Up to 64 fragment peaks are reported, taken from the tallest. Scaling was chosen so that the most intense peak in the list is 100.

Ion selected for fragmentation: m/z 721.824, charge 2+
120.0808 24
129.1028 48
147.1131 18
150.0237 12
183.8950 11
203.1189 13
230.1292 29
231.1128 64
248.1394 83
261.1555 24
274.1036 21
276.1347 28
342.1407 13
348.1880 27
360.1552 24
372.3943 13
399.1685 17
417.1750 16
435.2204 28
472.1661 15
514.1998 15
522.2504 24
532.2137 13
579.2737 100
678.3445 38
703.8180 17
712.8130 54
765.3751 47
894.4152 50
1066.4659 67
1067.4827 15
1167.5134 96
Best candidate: QFTGDESVGSSSNK 0.99
Mods: none
Chemical formula: C58H91N17O26
Protein: Major capsid protein (MCP, A0A059V7K8)
Position in protein: 165-178
Residues the ladder does not order: Q1-F2, G4-D5
Fragment assignments:
120.0808,imm(F)
129.1028,y1-H2O
147.1131,y1
248.1394,a2
261.1555,y2
274.1036,int TGD
276.1347,b2
348.1880,y3
360.1552,b3-NH3
417.1750,b4-NH3
435.2204,y4
522.2504,y5
579.2737,y6
678.3445,y7
712.8130,parent-H2O^2+
765.3751,y8
894.4152,y9
1066.4659,y11
1167.5134,y12

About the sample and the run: In terms of species, the sample is from Prymnesium kappa virus. The proteins were cleaved with trypsin. Fragment spectra were generated by HCD and measured on Orbitrap Exploris 240.